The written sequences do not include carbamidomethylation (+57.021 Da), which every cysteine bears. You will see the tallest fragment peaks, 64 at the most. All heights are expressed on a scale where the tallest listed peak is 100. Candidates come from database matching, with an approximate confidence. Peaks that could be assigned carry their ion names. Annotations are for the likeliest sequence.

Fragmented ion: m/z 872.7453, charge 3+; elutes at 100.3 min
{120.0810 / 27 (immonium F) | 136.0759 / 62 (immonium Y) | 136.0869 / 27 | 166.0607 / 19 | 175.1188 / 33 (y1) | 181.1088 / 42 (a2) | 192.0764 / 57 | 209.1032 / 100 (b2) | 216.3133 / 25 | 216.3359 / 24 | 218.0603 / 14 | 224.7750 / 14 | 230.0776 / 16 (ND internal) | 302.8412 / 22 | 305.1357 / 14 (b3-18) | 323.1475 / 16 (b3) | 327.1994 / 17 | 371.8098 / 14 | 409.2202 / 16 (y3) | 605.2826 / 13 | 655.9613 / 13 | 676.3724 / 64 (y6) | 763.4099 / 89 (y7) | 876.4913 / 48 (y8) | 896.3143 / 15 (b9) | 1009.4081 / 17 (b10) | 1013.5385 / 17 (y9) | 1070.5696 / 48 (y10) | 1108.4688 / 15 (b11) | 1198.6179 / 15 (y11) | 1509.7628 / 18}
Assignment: AHNDNDGGDLVYFQGHISPGIYAR
Estimated confidence: 0.99
Calculated monoisotopic mass: 2615.2153 Da
Mass error: -0.5 ppm
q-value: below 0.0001
Protein: Pyruvate dehydrogenase E1 component (aceE, B4F0Y8)

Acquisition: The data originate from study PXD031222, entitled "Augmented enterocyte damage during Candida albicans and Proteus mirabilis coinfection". The study's record names Candida albicans and Proteus mirabilis HI4320. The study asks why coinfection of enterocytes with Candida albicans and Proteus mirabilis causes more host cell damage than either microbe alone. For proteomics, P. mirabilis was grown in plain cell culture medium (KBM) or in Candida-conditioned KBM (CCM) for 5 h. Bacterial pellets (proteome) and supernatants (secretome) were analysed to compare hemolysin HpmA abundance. Conditions of this sample: strain: HI4320; medium: KBM cell culture medium; treatment: none (unconditioned medium); time: 5 h. For digestion, trypsin was used. Instrument = Q Exactive HF.